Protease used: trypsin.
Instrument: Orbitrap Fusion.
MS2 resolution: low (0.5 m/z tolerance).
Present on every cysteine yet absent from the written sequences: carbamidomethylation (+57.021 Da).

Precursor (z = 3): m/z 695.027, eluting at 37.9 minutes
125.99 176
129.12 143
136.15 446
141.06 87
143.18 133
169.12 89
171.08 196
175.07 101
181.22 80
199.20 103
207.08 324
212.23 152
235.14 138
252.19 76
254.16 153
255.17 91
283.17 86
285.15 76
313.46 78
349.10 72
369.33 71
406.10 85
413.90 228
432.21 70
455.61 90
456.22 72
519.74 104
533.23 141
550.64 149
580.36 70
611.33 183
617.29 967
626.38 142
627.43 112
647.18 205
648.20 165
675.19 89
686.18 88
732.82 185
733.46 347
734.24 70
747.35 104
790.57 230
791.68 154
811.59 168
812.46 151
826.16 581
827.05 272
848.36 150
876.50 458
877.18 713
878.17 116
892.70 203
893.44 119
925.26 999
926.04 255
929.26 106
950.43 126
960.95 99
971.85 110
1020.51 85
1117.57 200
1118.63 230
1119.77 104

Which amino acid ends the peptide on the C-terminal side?
Arginine, written R.

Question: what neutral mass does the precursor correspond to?
Evaluating 3 × (m/z − 1.00728) gives 2082.059 Da.

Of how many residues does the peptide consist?
Residue count: 21.

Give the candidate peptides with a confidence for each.
YAPTADGDRLIVGGAGHTVGR (firm)

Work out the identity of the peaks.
{"136.15": "Y immonium", "175.07": "y1+", "207.08": "a2+", "235.14": "b2+", "285.15": "y5++", "349.10": "y7++", "432.21": "y4+", "455.61": "y10++", "617.29": "y19+++", "626.38": "y6+", "647.18": "y13++", "732.82": "y15++", "790.57": "y16++", "811.59": "y9+", "826.16": "y17++", "876.50": "y18++", "877.18": "b18++", "925.26": "y19++", "960.95": "y20++"}

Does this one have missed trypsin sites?
Number missed: 1, directly after R9.

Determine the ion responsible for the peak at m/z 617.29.
At m/z 617.29 the ion is y19+++, which denotes the last 19 residues (PTADGDRLIVGGAGHTVGR), charge 3+.

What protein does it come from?
FAD dependent oxidoreductase (MSMEI_0621, I7FWQ6), residues 299 to 319.

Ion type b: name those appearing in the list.
b2 and b18.